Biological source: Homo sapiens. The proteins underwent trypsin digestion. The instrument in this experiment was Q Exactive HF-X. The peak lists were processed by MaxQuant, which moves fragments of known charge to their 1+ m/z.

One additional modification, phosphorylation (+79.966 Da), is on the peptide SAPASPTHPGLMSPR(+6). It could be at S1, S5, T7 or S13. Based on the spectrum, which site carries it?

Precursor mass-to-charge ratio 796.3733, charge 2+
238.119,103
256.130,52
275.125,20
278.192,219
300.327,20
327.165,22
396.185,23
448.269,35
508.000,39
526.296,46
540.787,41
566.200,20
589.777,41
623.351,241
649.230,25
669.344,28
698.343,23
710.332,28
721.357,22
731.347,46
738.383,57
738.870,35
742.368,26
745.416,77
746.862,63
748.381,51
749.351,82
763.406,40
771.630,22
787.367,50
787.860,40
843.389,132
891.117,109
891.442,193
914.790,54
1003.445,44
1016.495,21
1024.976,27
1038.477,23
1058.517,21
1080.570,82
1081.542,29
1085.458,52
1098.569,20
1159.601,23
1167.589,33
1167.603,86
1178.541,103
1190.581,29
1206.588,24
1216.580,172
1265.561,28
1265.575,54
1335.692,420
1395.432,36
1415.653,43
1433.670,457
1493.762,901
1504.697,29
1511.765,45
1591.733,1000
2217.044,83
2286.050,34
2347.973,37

ion(s): b(8) at 749.351 and y(7) at 843.389 | fits: S13 | does not fit: T7. Looking at b(8) at 749.351, y(7) at 843.389 and y(10) at 1178.541, the match is with S13, not with S5. The ions y(7) at 843.389, y(10) at 1178.541 and y(13) at 1433.670 fit S13 and not S1. The site is S13, that is, SAPASPTHPGLMS(ph)PR(+6).

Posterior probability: 99%
Fragment ions: 278.192 is y(2) +PR(+6), 843.389 is y(7), 1178.541 is y(10) +PTH, 589.777 is y(10) 2+, 1265.575 is y(11) +S, 1433.670 is y(13) +PA, 1504.697 is y(14) +A, 256.130 is b(3) +SAP, 327.165 is b(4) +A, 749.351 is b(8), 745.416 is y(7)-H3PO4, 1080.570 is y(10)-H3PO4, 540.787 is y(10)-H3PO4 2+, 1167.603 is y(11)-H3PO4, 1335.692 is y(13)-H3PO4, 1415.653 is y(13)-H2O, 238.119 is b(3)-H2O, 396.185 is b(5)-H2O, 731.347 is b(8)-H2O, 1216.580 is b(13)-H3PO4, 721.357 is a(8), 787.367 is p-H2O 2+, 787.860 is p-NH3 2+, 1591.733 is p, 566.200 is int PGLMS(ph)